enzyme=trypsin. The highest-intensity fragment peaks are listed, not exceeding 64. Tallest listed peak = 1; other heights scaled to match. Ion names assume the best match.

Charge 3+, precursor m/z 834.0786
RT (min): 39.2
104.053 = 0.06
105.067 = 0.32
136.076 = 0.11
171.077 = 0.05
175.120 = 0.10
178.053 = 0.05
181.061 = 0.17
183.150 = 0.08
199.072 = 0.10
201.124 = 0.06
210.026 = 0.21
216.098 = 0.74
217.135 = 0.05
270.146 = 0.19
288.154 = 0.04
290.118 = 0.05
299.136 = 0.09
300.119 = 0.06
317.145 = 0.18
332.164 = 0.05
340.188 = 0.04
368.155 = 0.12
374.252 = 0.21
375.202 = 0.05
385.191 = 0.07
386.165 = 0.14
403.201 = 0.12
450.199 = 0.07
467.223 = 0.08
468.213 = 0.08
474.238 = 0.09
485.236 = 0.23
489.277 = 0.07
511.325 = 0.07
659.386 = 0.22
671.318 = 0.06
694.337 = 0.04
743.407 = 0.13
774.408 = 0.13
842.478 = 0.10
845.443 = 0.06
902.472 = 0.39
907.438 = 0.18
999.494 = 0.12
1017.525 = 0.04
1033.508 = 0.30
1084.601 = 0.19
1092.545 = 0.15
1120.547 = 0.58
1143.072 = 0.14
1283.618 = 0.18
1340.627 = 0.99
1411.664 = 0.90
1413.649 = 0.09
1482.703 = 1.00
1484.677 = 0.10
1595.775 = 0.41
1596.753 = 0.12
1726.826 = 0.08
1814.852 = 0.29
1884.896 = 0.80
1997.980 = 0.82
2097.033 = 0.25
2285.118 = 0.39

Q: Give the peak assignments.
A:
| m/z | ion |
|---|---|
| 104.053 | Imm-M |
| 136.076 | Imm-Y |
| 175.120 | y1 |
| 199.072 | b2-NH3 |
| 216.098 | b2 |
| 270.146 | int(TSV-H2O) |
| 288.154 | int(TSV) |
| 290.118 | int(ASM) |
| 299.136 | b3-H2O |
| 300.119 | b3-NH3 |
| 317.145 | b3 |
| 332.164 | int(SMI) |
| 374.252 | y3 |
| 386.165 | b4-H2O |
| 403.201 | int(IASM) |
| 485.236 | b5-H2O |
| 489.277 | y4 |
| 659.386 | y6 |
| 774.408 | b8 |
| 845.443 | y8 |
| 902.472 | y9 |
| 907.438 | y18^2 |
| 999.494 | y20^2 |
| 1033.508 | y10 |
| 1092.545 | y22^2 |
| 1120.547 | y11 |
| 1143.072 | y23^2 |
| 1283.618 | y12 |
| 1340.627 | y13 |
| 1411.664 | y14 |
| 1482.703 | y15 |
| 1595.775 | y16 |
| 1726.826 | b18 |
| 1884.896 | y19 |
| 1997.980 | y20 |
| 2097.033 | y21 |
| 2285.118 | y23 |

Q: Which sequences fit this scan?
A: SQTSVIASMIAAGYSMGADAVDKAR (0.99)

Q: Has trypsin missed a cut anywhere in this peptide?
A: The count is 1, after K23.

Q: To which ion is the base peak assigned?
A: That's y15 at m/z 1482.703, in other words the last 15 residues (AAGYSMGADAVDKAR), charge 1+.

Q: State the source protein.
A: RNA recognition motif domain containing protein (ACA1_235920, L8H0M8), residues 115 to 139.

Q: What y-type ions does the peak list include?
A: y1, y3, y4, y6, y8, y9, y10, y11, y12, y13, y14, y15, y16, y18, y19, y20, y21, y22 and y23.